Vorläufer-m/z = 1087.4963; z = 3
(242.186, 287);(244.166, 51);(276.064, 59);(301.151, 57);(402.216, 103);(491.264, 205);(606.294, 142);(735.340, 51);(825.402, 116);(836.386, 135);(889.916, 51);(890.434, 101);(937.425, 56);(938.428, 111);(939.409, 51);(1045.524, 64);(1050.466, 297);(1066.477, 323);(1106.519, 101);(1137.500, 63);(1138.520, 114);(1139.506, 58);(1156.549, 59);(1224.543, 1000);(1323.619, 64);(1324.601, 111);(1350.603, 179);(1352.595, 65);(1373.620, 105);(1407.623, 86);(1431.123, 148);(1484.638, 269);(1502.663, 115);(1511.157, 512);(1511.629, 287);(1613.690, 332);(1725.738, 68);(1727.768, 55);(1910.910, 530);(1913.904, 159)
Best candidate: LKC(cam)DEW(diox)SVNSVGKIEC(cam)VSAETTEDC(cam)IAK
Conf.: medium
Ion assignments: b2 242.186 | internal C(cam)D 276.064 | internal SVN 301.151 | b3 402.216 | y4 491.264 | y5 606.294 | y6 735.340 | y7 836.386 | y8 937.425 | b8 1050.466 | y9 1066.477 | y10 1137.500 | y11 1224.543 | y12 1323.619 | b11 1350.603 | b12 1407.623 | y15 1725.738 | y17 1910.910

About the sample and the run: The analysed material came from Homo sapiens. The sample: material: cerebrospinal fluid. Digestion of the proteins employed trypsin. These spectra were measured on Q Exactive. Fragment m/z values are singly charged equivalents where a charge could be assigned, and as recorded otherwise.